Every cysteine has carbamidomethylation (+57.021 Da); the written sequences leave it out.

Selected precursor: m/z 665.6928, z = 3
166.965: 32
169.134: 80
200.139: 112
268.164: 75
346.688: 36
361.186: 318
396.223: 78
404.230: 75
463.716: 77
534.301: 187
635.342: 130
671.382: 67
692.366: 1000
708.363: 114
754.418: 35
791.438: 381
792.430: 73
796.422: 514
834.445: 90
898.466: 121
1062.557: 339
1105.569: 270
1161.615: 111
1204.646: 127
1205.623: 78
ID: AKGFPVAYVGDVVGTGSSRK
Estimated probability: 99%
Mods: none
Calculated monoisotopic mass: 1994.0585 Da
Precursor mass error: -1.0 ppm
Matched intensity: 82%
Bonds covered: 10 of 19
Protein's organism: Pseudomonas putida
Measured neutral mass: 1994.057 Da
Order not fixed by the main ion series: A1-K2, G3-F4, P5-A7, G10-D11, G16-K20
Assignments: 534.301 -> y5, 635.342 -> y6, 692.366 -> y7, 346.688 -> y7++, 791.438 -> y8, 396.223 -> y8++, 1062.557 -> y11, 1161.615 -> y12, 796.422 -> y16++, 898.466 -> y18++, 200.139 -> b2, 404.230 -> b4, 671.382 -> b7, 834.445 -> b8, 1105.569 -> b11, 1204.646 -> b12, 268.164 -> int PVA

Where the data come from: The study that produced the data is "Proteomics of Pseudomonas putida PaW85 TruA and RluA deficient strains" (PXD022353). The sample was sourced from Pseudomonas putida KT2440. Sample conditions: strain: PaW85 (KT2440 isogenic); material: whole cells; genotype: truA deletion; medium: M9 glucose + casamino acids; time: mid-log phase. enzyme=trypsin. Instrument used: LTQ Orbitrap XL.